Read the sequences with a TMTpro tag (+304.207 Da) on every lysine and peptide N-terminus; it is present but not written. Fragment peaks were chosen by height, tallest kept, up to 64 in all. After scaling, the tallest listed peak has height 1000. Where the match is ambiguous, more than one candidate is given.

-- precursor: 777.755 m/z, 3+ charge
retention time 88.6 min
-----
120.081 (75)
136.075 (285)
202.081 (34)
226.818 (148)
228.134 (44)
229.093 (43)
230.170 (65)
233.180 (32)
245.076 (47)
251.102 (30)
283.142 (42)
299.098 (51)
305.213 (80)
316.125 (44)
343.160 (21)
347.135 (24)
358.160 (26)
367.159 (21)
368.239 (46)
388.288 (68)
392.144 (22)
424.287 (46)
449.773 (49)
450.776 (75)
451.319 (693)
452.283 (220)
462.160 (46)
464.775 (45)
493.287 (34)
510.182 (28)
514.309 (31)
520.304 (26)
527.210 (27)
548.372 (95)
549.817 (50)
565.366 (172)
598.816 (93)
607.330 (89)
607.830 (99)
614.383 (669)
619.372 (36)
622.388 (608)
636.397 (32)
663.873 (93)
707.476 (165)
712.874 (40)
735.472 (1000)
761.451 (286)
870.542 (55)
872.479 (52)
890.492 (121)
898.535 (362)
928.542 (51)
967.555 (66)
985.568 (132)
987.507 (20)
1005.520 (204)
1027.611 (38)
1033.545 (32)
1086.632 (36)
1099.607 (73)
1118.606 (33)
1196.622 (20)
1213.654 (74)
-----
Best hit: FLGIYSNNLDEFYK - 0.99
PTMs: only the fixed ones
Theoretical neutral mass: 2330.2444 Da
Backbone bonds with an ion: 13 of 13
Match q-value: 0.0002
Precursor neutral mass: 2330.243 Da
Assignments:
735.472 → b4
451.319 → y1
614.383 → y2
622.388 → b3
898.535 → b5
761.451 → y3
136.075 → immonium Y
452.283 → b1
1005.520 → y5
565.366 → b2
707.476 → a4
985.568 → b6
890.492 → y4
305.213 → cleaved tag
120.081 → immonium F
1213.654 → b8
1099.607 → b7
967.555 → b6-H2O
870.542 → a5
872.479 → y4-H2O
245.076 → DE internal
424.287 → a1
228.134 → NL internal
316.125 → SNN internal
229.093 → NN internal
202.081 → SN internal
1118.606 → y6
251.102 → YS internal
358.160 → LDE internal
392.144 → DEF internal
343.160 → NLD internal
987.507 → y5-H2O
1196.622 → b8-NH3

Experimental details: Protease: trypsin. Acquired on Orbitrap Fusion Lumos.